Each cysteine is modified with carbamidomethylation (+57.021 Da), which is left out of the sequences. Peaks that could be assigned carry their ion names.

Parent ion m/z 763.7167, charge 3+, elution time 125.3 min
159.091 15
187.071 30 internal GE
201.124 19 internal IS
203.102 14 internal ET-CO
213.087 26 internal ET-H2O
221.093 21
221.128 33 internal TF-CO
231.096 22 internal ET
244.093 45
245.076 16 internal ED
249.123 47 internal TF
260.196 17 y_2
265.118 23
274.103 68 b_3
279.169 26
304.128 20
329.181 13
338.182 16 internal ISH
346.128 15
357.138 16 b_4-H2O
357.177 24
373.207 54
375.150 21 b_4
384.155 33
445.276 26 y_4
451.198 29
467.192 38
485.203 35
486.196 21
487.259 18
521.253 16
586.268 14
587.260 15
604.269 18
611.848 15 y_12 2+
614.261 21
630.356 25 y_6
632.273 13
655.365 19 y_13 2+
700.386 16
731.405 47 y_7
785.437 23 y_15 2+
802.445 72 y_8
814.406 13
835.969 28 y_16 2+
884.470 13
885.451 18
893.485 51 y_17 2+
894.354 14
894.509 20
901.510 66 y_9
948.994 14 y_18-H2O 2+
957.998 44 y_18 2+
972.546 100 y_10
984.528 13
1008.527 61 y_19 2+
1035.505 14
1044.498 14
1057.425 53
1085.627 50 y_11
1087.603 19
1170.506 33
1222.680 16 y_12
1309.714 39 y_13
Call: SGETEDTFISHLAVATNAGQIK
Reliability: 0.99
PTMs: none | Mass error: -0.1 ppm | Bonds covered: 15 of 21 | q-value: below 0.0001 | Protein match: Enolase (eno, O66778) | Residues: 365-386 | Species: Aquifex aeolicus | Precursor neutral mass: 2288.128 Da

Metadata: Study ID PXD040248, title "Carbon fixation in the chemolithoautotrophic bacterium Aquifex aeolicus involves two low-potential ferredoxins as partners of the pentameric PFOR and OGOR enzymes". The biological source of the sample is Aquifex aeolicus. Sample details: strain: VF5; material: cells; medium: SME mineral medium with thiosulfate under H2/CO2; time: late exponential phase; extract: total protein extract (5% SDS), S-Trap digestion. The proteins underwent trypsin digestion. The spectra come from Q Exactive, and fragmentation was by HCD.